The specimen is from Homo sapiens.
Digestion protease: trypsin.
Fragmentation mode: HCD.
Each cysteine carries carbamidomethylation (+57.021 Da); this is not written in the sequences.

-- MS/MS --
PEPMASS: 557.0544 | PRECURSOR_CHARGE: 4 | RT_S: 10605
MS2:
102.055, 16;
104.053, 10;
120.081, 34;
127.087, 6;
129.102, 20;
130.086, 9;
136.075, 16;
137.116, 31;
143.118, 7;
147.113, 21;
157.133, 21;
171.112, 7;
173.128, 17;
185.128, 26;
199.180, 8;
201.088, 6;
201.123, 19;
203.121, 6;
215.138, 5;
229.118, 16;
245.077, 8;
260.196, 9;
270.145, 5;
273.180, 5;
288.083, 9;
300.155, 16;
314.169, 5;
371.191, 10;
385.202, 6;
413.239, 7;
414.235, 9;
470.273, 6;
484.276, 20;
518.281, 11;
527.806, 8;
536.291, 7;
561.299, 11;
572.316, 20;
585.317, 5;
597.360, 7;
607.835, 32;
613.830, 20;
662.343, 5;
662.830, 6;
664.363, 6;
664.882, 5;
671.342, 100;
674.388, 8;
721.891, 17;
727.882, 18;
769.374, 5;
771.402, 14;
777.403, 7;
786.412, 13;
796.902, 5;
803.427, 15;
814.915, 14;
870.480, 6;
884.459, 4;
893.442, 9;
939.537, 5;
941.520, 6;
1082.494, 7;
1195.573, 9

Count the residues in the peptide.
21 residues.

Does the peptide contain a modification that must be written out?
No.

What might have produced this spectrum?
{"LAVEALSSLDGDLAGRYYALK": 0.99}

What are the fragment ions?
102.055 immonium E
129.102 y(1)-18
130.086 y(1)-17
136.075 immonium Y
143.118 internal-AV-28
147.113 y(1)
157.133 a(2)
171.112 internal-AV
173.128 internal-LS-28
185.128 b(2)
201.088 internal-EA
201.123 internal-LS
229.118 internal-VE
260.196 y(2)
288.083 internal-DGD
300.155 internal-AVE
314.169 internal-EAL
371.191 internal-AVEA
413.239 b(4)
484.276 b(5)
527.806 y(9)^2
585.317 y(10)^2
597.360 b(6)
613.830 y(11)^2
662.343 y(12)-18^2
662.830 y(12)-17^2
671.342 y(12)^2
727.882 y(13)^2
771.402 y(14)^2
814.915 y(15)^2
870.480 y(7)
941.520 y(8)

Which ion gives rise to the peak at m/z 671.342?
m/z 671.342 is due to y(12)^2, that is, the last 12 residues (DGDLAGRYYALK), charge 2+.

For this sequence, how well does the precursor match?
The m/z calculates to 557.0508, so the error is +6.5 ppm.

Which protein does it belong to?
Creatine kinase B-type (CKB, P12277), residues 157 to 177.

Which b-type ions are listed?
b2, b4, b5 and b6.